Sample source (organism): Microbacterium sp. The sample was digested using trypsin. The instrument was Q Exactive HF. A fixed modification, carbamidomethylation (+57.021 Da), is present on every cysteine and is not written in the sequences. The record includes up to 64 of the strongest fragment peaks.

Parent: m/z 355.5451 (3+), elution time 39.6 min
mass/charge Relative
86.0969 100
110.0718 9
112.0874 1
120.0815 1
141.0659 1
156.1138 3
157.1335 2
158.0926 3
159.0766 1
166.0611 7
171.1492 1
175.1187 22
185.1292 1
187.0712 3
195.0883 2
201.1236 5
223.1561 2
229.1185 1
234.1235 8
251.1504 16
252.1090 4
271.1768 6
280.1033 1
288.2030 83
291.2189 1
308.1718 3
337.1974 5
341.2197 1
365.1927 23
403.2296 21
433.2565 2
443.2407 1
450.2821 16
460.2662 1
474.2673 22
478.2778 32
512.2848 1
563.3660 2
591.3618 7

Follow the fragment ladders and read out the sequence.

Taking the precursor at m/z 355.5451 with its charge of 3+, we get a neutral mass of 1063.613 Da.

y ladder from the C-terminus, baseline water + proton = 19.018:
y1 175.1187: +156.1009 = R
y2 288.2030: +113.0843 = L/I
y3 403.2296: +115.0266 = D
y4 474.2673: +71.0377 = A
Subtract the last y ion from the whole peptide (MH+): 590.35 = a stretch of undetermined residues

Stepping through the b ions from the N-terminus, beginning from a proton (1.007):
b2 251.1504: +250.1431 = tentatively H + L/I, order unknown
b3 308.1718: +57.0214 = G
b4 365.1927: +57.0209 = G
b5 478.2778: +113.0851 = L/I
b6 591.3618: +113.0840 = L/I

These singly charged ions give only part of the sequence: <250.1431>GGLLADLR. Read L as L or I.

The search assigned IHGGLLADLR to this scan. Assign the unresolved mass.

250.1431 = IH (calculated 250.143)
Whole peptide: calculated 1063.614 Da, measured 1063.613.

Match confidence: confident, 99%
Assigned peaks: 86.0969 is imm L/I | 110.0718 is imm H | 112.0874 is imm R-NH3 | 157.1335 is int. LA-CO | 158.0926 is y1-NH3 | 159.0766 is int. AD-CO | 175.1187 is y1 | 185.1292 is int. LA | 187.0712 is int. AD | 195.0883 is int. HG | 201.1236 is int. DL-CO | 223.1561 is a2 | 229.1185 is int. DL | 251.1504 is b2 | 252.1090 is int. HGG | 271.1768 is y2-NH3 | 288.2030 is y2 | 308.1718 is b3 | 337.1974 is a4 | 341.2197 is int. GGLL | 365.1927 is b4 | 403.2296 is y3 | 450.2821 is a5 | 460.2662 is b5-H2O | 474.2673 is y4 | 478.2778 is b5 | 563.3660 is a6 | 591.3618 is b6